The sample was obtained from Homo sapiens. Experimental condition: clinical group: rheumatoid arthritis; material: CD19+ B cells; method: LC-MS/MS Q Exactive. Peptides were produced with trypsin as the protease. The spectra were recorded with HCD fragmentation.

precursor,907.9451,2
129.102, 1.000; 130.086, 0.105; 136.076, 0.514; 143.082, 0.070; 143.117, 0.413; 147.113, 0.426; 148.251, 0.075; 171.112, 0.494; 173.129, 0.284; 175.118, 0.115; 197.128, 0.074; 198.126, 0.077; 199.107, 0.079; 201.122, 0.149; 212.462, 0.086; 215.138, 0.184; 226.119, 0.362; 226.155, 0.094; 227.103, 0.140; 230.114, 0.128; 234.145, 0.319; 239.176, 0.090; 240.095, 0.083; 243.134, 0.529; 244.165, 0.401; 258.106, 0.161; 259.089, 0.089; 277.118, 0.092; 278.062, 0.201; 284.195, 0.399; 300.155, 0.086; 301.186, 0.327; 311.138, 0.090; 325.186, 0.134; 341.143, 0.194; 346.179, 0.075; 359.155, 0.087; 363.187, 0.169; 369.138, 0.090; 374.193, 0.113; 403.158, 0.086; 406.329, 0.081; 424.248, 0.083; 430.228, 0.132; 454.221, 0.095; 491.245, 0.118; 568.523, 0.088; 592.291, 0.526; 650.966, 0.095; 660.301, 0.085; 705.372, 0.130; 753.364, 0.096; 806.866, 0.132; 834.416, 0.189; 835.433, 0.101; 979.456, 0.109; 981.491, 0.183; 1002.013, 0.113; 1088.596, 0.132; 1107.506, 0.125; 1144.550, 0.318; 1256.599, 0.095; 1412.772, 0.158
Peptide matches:
- GLLEEQYFELTQESK at M+1 (90%)
Modifications: none
Molecular formula: C81H124N18O29
Theoretical neutral mass: 1812.8782 Da
Explained intensity: 47%
Protein: Rho-associated protein kinase 1 (ROCK1, Q13464)
Observed mass: 1813.876 Da (M+1 peak)
Assigned peaks:
129.102, 1.000 "y1-H2O"; 130.086, 0.105 "y1-NH3"; 136.076, 0.514 "Y immonium"; 143.082, 0.070 "unassigned"; 143.117, 0.413 "a2"; 147.113, 0.426 "y1"; 148.251, 0.075 "unassigned"; 171.112, 0.494 "b2"; 173.129, 0.284 "unassigned"; 175.118, 0.115 "unassigned"; 197.128, 0.074 "unassigned"; 198.126, 0.077 "unassigned"; 199.107, 0.079 "unassigned"; 201.122, 0.149 "unassigned"; 212.462, 0.086 "unassigned"; 215.138, 0.184 "unassigned"; 226.119, 0.362 "unassigned"; 226.155, 0.094 "unassigned"; 227.103, 0.140 "unassigned"; 230.114, 0.128 "unassigned"; 234.145, 0.319 "y2"; 239.176, 0.090 "unassigned"; 240.095, 0.083 "unassigned"; 243.134, 0.529 "unassigned"; 244.165, 0.401 "unassigned"; 258.106, 0.161 "unassigned"; 259.089, 0.089 "unassigned"; 277.118, 0.092 "unassigned"; 278.062, 0.201 "unassigned"; 284.195, 0.399 "b3"; 300.155, 0.086 "unassigned"; 301.186, 0.327 "unassigned"; 311.138, 0.090 "unassigned"; 325.186, 0.134 "unassigned"; 341.143, 0.194 "internal-TQE-H2O"; 346.179, 0.075 "unassigned"; 359.155, 0.087 "internal-TQE"; 363.187, 0.169 "y3"; 369.138, 0.090 "unassigned"; 374.193, 0.113 "unassigned"; 403.158, 0.086 "unassigned"; 406.329, 0.081 "unassigned"; 424.248, 0.083 "unassigned"; 430.228, 0.132 "unassigned"; 454.221, 0.095 "unassigned"; 491.245, 0.118 "y4"; 568.523, 0.088 "unassigned"; 592.291, 0.526 "y5"; 650.966, 0.095 "unassigned"; 660.301, 0.085 "unassigned"; 705.372, 0.130 "y6"; 753.364, 0.096 "unassigned"; 806.866, 0.132 "unassigned"; 834.416, 0.189 "y7"; 835.433, 0.101 "unassigned"; 979.456, 0.109 "unassigned"; 981.491, 0.183 "y8"; 1002.013, 0.113 "unassigned"; 1088.596, 0.132 "unassigned"; 1107.506, 0.125 "unassigned"; 1144.550, 0.318 "y9"; 1256.599, 0.095 "unassigned"; 1412.772, 0.158 "unassigned"